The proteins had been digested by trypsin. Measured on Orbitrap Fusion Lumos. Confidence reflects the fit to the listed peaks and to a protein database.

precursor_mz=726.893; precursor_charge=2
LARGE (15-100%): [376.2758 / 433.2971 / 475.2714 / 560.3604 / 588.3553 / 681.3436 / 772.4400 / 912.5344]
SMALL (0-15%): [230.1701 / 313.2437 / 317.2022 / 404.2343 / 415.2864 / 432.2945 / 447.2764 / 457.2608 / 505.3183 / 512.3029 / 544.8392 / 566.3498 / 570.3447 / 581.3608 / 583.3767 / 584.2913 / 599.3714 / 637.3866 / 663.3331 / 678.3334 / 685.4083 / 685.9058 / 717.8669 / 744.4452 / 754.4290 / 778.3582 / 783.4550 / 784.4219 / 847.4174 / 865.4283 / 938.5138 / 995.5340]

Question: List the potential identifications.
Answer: {"(+229.16)-SSAIPSPC(+47.98)GK(+229.16)": "90%"}

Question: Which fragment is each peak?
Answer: 433.30 is y2+, 588.36 is b4+, 475.27 is b3+, 376.28 is y1+, 772.44 is b6+, 681.34 is y4+, 560.36 is a4+, 230.17 is whole tag, 584.29 is y3+, 865.43 is y6+, 447.28 is a3+, 404.23 is b2+, 744.45 is a6+, 317.20 is b1+, 663.33 is y4-H2O+, 685.41 is b5+, 457.26 is b3-H2O+, 754.43 is b6-H2O+, 847.42 is y6-H2O+, 415.29 is y2-H2O+, 570.34 is b4-H2O+

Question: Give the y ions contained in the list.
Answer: y1, y2, y3, y4 and y6.

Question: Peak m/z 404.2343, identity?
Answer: m/z 404.2343 is assigned as b2+, that is, the first 2 residues (SS), charge 1+.